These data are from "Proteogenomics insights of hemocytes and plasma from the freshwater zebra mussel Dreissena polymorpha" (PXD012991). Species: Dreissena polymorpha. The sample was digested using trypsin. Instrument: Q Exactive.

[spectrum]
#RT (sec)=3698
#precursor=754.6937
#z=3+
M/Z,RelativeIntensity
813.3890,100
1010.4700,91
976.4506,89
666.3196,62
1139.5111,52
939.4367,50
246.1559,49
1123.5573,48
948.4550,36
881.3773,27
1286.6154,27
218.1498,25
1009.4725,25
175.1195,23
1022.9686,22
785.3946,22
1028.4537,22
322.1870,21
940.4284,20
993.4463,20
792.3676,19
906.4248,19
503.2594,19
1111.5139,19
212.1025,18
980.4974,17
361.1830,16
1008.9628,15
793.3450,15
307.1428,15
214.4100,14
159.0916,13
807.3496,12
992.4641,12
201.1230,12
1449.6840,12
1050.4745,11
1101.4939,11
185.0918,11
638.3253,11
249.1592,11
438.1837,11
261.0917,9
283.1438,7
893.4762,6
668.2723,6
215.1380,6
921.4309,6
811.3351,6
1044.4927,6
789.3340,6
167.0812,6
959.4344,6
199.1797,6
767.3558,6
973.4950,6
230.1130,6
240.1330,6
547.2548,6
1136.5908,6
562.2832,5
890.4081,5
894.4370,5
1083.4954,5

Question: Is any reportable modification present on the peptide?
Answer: Yes, record carbamidomethylation on C13.

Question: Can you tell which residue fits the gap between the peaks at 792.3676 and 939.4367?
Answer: A difference of 147.0691 is observed; it matches phenylalanine (F), residue mass 147.0684.

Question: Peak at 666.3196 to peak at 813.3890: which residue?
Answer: The match is phenylalanine (F): gap 147.0694, residue mass 147.0684.

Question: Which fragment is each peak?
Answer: 201.1230 y2-NH3; 218.1498 y2; 503.2594 b5; 562.2832 y9 2+; 638.3253 a6; 666.3196 b6; 785.3946 a7; 792.3676 y6; 807.3496 b13-NH3 2+; 813.3890 b7; 921.4309 y7-H2O; 939.4367 y7; 948.4550 a8; 959.4344 y15 2+; 976.4506 b8; 992.4641 y8-H2O; 993.4463 y8-NH3; 1010.4700 y8; 1022.9686 b16 2+; 1044.4927 y17-H2O 2+; 1111.5139 a9; 1123.5573 y9; 1139.5111 b9; 1286.6154 y10; 1449.6840 y11

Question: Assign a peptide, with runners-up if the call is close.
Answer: RSTSAYFYYLAFC(+57.02)REEAK, probability 99%